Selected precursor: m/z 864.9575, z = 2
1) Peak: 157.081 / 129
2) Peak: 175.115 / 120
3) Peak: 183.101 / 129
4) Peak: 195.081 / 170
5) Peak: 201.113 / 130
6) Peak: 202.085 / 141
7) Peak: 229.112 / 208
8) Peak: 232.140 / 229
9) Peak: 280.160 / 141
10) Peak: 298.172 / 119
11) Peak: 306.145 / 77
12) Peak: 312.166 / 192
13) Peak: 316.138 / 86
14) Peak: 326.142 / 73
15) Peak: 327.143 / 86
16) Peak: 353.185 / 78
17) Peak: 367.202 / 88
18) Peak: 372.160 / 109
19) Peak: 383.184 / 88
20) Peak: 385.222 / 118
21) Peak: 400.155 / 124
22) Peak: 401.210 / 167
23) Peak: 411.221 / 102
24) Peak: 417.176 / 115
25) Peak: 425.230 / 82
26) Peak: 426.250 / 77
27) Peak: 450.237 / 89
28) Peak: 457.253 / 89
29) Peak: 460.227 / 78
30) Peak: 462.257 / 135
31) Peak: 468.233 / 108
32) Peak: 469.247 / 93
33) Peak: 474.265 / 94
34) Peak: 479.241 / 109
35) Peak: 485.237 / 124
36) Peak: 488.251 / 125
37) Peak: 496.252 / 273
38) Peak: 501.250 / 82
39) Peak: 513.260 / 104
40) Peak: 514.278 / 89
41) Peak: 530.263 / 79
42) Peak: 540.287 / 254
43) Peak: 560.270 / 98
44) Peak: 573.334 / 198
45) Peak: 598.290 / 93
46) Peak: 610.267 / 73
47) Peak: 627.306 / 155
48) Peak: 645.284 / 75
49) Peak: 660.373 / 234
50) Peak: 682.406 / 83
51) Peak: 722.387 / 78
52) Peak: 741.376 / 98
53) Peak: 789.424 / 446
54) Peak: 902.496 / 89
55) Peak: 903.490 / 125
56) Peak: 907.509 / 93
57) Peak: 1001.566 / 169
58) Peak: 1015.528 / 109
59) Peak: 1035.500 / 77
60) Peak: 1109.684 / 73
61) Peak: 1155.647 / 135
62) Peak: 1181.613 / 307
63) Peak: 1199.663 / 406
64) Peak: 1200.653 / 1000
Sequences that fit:
* TSNNLPTVLESIVEGR (99%)
Formula: C73H125N21O27
Precursor error: -2.9 ppm
Explained intensity: 23%
Backbone bonds with an ion: 9 of 15
Protein match: Tryptophan biosynthesis protein TrpCF (trpC, P06560)
Order taken from the database: T1-N4, I12-E14, G15-R16
Fragment annotation: 232.140 (y2) | 573.334 (y5) | 660.373 (y6) | 789.424 (y7) | 902.496 (y8) | 1001.566 (y9) | 1199.663 (y11) | 417.176 (b4) | 530.263 (b5) | 627.306 (b6)

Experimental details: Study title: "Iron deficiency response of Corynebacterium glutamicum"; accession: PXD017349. The sample originates from Corynebacterium glutamicum ATCC 13032. The sample: strain: ATCC 13032; genotype: wild type; material: cells; medium: glucose minimal medium; time: late exponential phase; treatment: regular iron; dose: 36 µM iron. Proteins were subjected to digestion with trypsin. The measurements were made on TripleTOF 6600.